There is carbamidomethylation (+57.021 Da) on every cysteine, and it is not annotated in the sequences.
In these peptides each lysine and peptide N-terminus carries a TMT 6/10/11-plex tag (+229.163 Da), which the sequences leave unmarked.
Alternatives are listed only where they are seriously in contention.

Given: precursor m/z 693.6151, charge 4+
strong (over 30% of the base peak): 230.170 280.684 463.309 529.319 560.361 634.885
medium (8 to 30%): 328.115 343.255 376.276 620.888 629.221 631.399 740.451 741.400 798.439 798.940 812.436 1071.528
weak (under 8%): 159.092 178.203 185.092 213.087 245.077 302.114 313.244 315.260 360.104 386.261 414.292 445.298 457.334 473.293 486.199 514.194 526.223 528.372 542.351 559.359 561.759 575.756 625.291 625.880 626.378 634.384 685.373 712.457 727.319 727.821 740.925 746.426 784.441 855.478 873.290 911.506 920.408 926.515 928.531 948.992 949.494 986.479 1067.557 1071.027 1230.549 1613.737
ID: IADPDAVKPDDWDEDAPSK
Estimated probability: 0.99
Mods: only the fixed ones | Monoisotopic mass: 2770.4270 Da | Intensity explained: 86% | Backbone bonds with an ion: 16 of 18 | Protein match: Calnexin (Canx, P35564) | Residues: 294-312 | Neutral mass: 2770.431 Da
What each peak is:
376.276,y1
463.309,y2
560.361,y3
280.684,y3^2
631.399,y4
746.426,y5
343.255,b1
414.292,b2
529.319,b3
626.378,b4
741.400,b5
812.436,b6
911.506,b7
634.885,b8^2
740.925,b10^2
798.439,b11^2
948.992,b13^2
1071.027,b15^2
445.298,y2-18
542.351,y3-18
625.880,b8-18^2
315.260,a1
784.441,a6
185.092,int. PS
213.087,int. DP
245.077,int. DE
302.114,int. DW
328.115,int. DPD
360.104,int. DED
457.334,int. VK
514.194,int. PDDW
528.372,int. AVK
629.221,int. PDDWD
685.373,int. KPDD
740.451,int. PDAVK
159.092,immonium W
230.170,intact tag
798.940,b11^2+i
949.494,b13^2+i
1071.528,b15^2+i

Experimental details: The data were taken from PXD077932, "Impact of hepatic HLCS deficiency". The sample comes from Mus musculus. Sample conditions: run type: fraction series; material: liver; genotype: Hlcs floxed; time: 24 h fasted; tmt mix: eGFP-injected control and iCre-injected Hlcs liver knockout; fraction: 16. Digestion enzyme: trypsin. The instrument in this experiment was Orbitrap Fusion Lumos; ions were fragmented by HCD.